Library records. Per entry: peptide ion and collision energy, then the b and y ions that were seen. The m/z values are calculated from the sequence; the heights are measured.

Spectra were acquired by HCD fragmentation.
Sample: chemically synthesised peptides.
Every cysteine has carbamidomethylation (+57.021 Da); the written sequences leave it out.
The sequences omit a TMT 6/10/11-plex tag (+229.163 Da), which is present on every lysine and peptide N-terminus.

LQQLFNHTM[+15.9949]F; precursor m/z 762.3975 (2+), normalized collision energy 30
mz 166.086 intens 5 "y1+"
mz 313.122 intens 10 "y2+"
mz 343.254 intens 19 "b1+"
mz 414.169 intens 16 "y3+"
mz 471.313 intens 14 "b2+"
mz 551.228 intens 17 "y4+"
mz 555.817 intens 82 "b7++"
mz 599.371 intens 31 "b3+"
mz 606.340 intens 100 "b8++"
mz 665.271 intens 8 "y5+"
mz 679.858 intens 61 "b9++"
mz 712.456 intens 54 "b4+"
mz 859.524 intens 46 "b5+"
mz 973.567 intens 90 "b6+"
mz 1110.626 intens 26 "b7+"
mz 1211.673 intens 6 "b8+"

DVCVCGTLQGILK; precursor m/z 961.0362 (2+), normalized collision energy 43
mz 345.197 intens 100 "b1+"
mz 376.276 intens 46 "y1+"
mz 444.266 intens 31 "b2+"
mz 489.360 intens 27 "y2+"
mz 602.444 intens 4 "y3+"
mz 604.296 intens 45 "b3+"
mz 659.465 intens 13 "y4+"
mz 703.365 intens 16 "b4+"
mz 787.524 intens 3 "y5+"
mz 863.395 intens 7 "b5+"
mz 900.608 intens 2 "y6+"
mz 920.417 intens 6 "b6+"
mz 1021.464 intens 8 "b7+"
mz 1058.677 intens 1 "y8+"
mz 1134.548 intens 2 "b8+"
mz 1262.607 intens 2 "b9+"
mz 1319.629 intens 1 "b10+"

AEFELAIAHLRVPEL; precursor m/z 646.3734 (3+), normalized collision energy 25
mz 132.102 intens 8 "y1+"
mz 358.197 intens 51 "y3+"
mz 432.259 intens 45 "y7++"
mz 457.266 intens 13 "y4+"
mz 467.777 intens 41 "y8++"
mz 524.319 intens 24 "y9++"
mz 559.838 intens 16 "y10++"
mz 606.335 intens 44 "b9++"
mz 613.367 intens 28 "y5+"
mz 616.380 intens 15 "y11++"
mz 662.877 intens 26 "b10++"
mz 706.361 intens 48 "b4+"
mz 726.451 intens 45 "y6+"
mz 740.927 intens 34 "b11++"
mz 790.462 intens 100 "b12++"
mz 819.445 intens 24 "b5+"
mz 863.510 intens 78 "y7+"
mz 890.482 intens 94 "b6+"
mz 903.509 intens 8 "b14++"
mz 934.547 intens 66 "y8+"
mz 1003.566 intens 17 "b7+"
mz 1047.631 intens 15 "y9+"
mz 1074.603 intens 21 "b8+"

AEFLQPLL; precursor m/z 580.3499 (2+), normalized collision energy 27
mz 245.186 intens 4 "y2+"
mz 342.239 intens 47 "y3+"
mz 430.250 intens 2 "b2+"
mz 577.318 intens 13 "b3+"
mz 690.402 intens 17 "b4+"
mz 818.461 intens 100 "b5+"
mz 1028.598 intens 1 "b7+"

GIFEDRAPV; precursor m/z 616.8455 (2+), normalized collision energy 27
mz 215.139 intens 81 "y2+"
mz 286.176 intens 15 "y3+"
mz 287.192 intens 13 "b1+"
mz 400.276 intens 32 "b2+"
mz 442.277 intens 70 "y4+"
mz 474.261 intens 100 "b6++"
mz 509.780 intens 81 "b7++"
mz 547.344 intens 14 "b3+"
mz 557.304 intens 78 "y5+"
mz 676.387 intens 64 "b4+"
mz 686.347 intens 5 "y6+"
mz 791.414 intens 54 "b5+"
mz 833.415 intens 17 "y7+"
mz 946.499 intens 5 "y8+"
mz 947.515 intens 2 "b6+"

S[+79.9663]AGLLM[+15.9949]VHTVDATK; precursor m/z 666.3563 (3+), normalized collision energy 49
mz 376.276 intens 100 "y1+"
mz 397.169 intens 24 "b1+"
mz 468.206 intens 5 "b2+"
mz 477.323 intens 39 "y2+"
mz 525.227 intens 36 "b3+"
mz 548.361 intens 67 "y3+"
mz 638.311 intens 71 "b4+"
mz 663.387 intens 34 "y4+"
mz 751.395 intens 30 "b5+"
mz 762.456 intens 19 "y5+"
mz 863.504 intens 13 "y6+"
mz 898.431 intens 3 "b6+"

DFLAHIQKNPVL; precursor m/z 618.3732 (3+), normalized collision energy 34
mz 132.102 intens 33 "y1+"
mz 231.170 intens 20 "y2+"
mz 328.223 intens 7 "y3+"
mz 345.197 intens 40 "b1+"
mz 407.226 intens 73 "b5++"
mz 463.768 intens 20 "b6++"
mz 492.266 intens 13 "b2+"
mz 527.798 intens 13 "b7++"
mz 605.350 intens 27 "b3+"
mz 676.387 intens 100 "b4+"
mz 706.427 intens 13 "b8++"
mz 754.961 intens 7 "y11++"
mz 763.448 intens 20 "b9++"
mz 799.524 intens 13 "y5+"
mz 811.975 intens 20 "b10++"
mz 813.446 intens 20 "b5+"
mz 927.582 intens 20 "y6+"

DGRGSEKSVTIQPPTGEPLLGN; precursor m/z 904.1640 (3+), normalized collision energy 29
mz 133.061 intens 9 "y1+"
mz 190.082 intens 6 "y2+"
mz 303.166 intens 13 "y3+"
mz 345.197 intens 11 "b1+"
mz 513.303 intens 23 "y5+"
mz 638.357 intens 2 "b8++"
mz 687.891 intens 9 "b9++"
mz 738.415 intens 15 "b10++"
mz 794.957 intens 19 "b11++"
mz 858.986 intens 100 "b12++"
mz 907.512 intens 6 "b13++"
mz 994.520 intens 13 "y10+"
mz 1006.562 intens 9 "b15++"
mz 1035.073 intens 9 "b16++"
mz 1099.594 intens 66 "b17++"
mz 1148.121 intens 4 "b18++"
mz 1183.647 intens 4 "y21++"
mz 1204.663 intens 17 "b19++"
mz 1716.964 intens 2 "b12+"

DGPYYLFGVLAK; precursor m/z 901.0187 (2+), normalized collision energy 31
mz 345.197 intens 92 "b1+"
mz 376.276 intens 88 "y1+"
mz 402.219 intens 30 "b2+"
mz 447.313 intens 54 "y2+"
mz 560.397 intens 69 "y3+"
mz 662.335 intens 29 "b4+"
mz 716.487 intens 100 "y5+"
mz 825.398 intens 62 "b5+"
mz 863.555 intens 77 "y6+"
mz 938.482 intens 65 "b6+"
mz 976.639 intens 51 "y7+"
mz 1085.551 intens 32 "b7+"
mz 1139.703 intens 22 "y8+"
mz 1241.640 intens 47 "b9+"
mz 1354.724 intens 42 "b10+"

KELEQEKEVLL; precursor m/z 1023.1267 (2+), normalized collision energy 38
mz 245.186 intens 2 "y2+"
mz 587.428 intens 19 "b1+"
mz 716.471 intens 16 "b2+"
mz 786.982 intens 27 "b7++"
mz 829.555 intens 8 "b3+"
mz 830.555 intens 12 "y5+"
mz 851.503 intens 100 "b8++"
mz 901.037 intens 61 "b9++"
mz 957.579 intens 42 "b10++"
mz 958.597 intens 20 "b4+"
mz 959.597 intens 11 "y6+"
mz 1086.656 intens 9 "b5+"
mz 1087.656 intens 8 "y7+"
mz 1215.698 intens 11 "b6+"
mz 1216.699 intens 9 "y8+"
mz 1329.783 intens 3 "y9+"
mz 1458.825 intens 3 "y10+"